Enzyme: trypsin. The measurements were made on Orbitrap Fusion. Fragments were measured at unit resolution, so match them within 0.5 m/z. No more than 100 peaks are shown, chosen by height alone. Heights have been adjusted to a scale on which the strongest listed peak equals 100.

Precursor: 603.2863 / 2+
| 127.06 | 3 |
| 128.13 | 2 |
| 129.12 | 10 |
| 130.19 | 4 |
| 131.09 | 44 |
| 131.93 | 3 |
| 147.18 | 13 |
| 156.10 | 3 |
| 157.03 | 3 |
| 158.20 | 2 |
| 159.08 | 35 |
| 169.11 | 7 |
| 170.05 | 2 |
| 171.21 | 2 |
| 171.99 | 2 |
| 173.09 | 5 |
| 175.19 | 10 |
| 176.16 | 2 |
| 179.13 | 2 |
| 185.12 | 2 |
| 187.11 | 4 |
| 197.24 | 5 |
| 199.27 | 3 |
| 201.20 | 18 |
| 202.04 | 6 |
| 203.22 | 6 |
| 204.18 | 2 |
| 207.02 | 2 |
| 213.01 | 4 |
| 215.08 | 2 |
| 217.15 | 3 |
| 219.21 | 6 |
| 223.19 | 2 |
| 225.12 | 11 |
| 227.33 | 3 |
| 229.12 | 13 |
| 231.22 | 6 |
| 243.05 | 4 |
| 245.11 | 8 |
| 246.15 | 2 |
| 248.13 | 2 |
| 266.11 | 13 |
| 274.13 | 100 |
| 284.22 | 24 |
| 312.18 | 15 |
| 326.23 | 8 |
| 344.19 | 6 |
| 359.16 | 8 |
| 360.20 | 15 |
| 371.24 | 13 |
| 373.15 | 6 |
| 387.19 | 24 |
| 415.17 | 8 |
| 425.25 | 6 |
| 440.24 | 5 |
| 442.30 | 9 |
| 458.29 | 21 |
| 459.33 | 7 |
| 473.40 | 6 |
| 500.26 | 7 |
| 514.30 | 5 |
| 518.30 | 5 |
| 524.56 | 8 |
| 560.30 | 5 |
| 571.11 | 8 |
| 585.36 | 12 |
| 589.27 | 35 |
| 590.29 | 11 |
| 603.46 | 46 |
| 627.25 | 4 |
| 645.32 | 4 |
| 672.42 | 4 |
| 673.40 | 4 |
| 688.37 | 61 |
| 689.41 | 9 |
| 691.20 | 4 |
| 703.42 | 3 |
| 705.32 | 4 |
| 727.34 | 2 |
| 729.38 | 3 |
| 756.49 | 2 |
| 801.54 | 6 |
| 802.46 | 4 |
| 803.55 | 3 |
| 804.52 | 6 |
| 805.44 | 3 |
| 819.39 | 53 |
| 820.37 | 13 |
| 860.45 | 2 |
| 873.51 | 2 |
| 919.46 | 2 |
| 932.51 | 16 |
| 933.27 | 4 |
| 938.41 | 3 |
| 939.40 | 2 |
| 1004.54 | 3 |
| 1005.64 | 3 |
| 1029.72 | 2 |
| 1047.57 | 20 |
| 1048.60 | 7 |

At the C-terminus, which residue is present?
Lysine (K).

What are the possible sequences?
1. SADLMVMSSHK: 99%

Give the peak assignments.
y1-H2O at 129.12, a2 at 131.09, y1 at 147.18, b2 at 159.08, y2-H2O at 266.11, b3 at 274.13, y2 at 284.22, a4 at 359.16, y3 at 371.24, b4 at 387.19, y4-H2O at 440.24, y4 at 458.29, y4 isotope at 459.33, b5-H2O at 500.26, b5 at 518.30, y9++ at 524.56, y5 at 589.27, y5 isotope at 590.29, y6 at 688.37, y6 isotope at 689.41, y7 at 819.39, y7 isotope at 820.37, y8 at 932.51, y9 at 1047.57, y9 isotope at 1048.60

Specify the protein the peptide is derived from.
NifS-like class-V aminotransferase, probable cysteine desulfurase (MSMEI_1207, I7FFP2), residues 190 to 200.

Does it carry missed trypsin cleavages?
None.